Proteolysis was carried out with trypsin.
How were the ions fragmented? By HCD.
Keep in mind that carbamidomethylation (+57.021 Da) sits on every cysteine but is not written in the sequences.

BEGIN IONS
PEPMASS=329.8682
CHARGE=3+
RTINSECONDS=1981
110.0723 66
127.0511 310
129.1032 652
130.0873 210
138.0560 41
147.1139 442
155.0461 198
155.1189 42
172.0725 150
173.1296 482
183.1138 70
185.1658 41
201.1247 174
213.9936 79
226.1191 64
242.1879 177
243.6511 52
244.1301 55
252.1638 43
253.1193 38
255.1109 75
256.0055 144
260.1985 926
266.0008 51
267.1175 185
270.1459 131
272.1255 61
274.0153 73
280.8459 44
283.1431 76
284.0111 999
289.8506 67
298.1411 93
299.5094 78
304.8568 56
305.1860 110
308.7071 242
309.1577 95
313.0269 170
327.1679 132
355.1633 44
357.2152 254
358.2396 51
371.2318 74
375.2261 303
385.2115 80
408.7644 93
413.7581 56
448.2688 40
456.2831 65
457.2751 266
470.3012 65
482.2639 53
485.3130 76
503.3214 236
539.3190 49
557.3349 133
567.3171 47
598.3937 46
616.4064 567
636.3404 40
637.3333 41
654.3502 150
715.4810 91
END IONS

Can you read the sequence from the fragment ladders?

Given a precursor m/z of 329.8682 and a charge of 3+, the neutral mass equals 986.583 Da.

Start at 19.018 (water plus a proton) and follow the y series from the C-terminus:
y1 147.1139: +128.0961 = K
y2 260.1985: +113.0846 = L/I
y3 375.2261: +115.0276 = D
y4 503.3214: +128.0953 = K
y5 616.4064: +113.0850 = L/I
y6 715.4810: +99.0746 = V
From: last y ion; to: whole peptide (MH+); difference: 272.11 = residues left unassigned

Reading, N- to C-terminus: (272.11 Da)VLKDLK (unresolved stretches are given as masses). L = Leu or Ile.

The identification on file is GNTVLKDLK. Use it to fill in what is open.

Gap 272.11 -> GNT (272.112)
The peptide's calculated mass is 986.576 Da.

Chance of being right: 0.99
Peak annotations: y1 147.1139; y2 260.1985; y3 375.2261; y4 503.3214; y4++ 252.1638; y5 616.4064; y5++ 308.7071; y6 715.4810; y6++ 358.2396; y7++ 408.7644; b2 172.0725; y1-H2O 129.1032; y1-NH3 130.0873; y2-H2O 242.1879; y3-H2O 357.2152; y4-H2O 485.3130; y4-NH3++ 243.6511; y5-H2O 598.3937; y8-NH3++ 457.2751; b2-NH3 155.0461; b3-H2O 255.1109; b4-NH3 355.1633; int(TV-CO) 173.1296; int(TV-H2O) 183.1138; int(TV) 201.1247; int(KD) 244.1301; int(VLKD) 456.2831; int(LKDL) 470.3012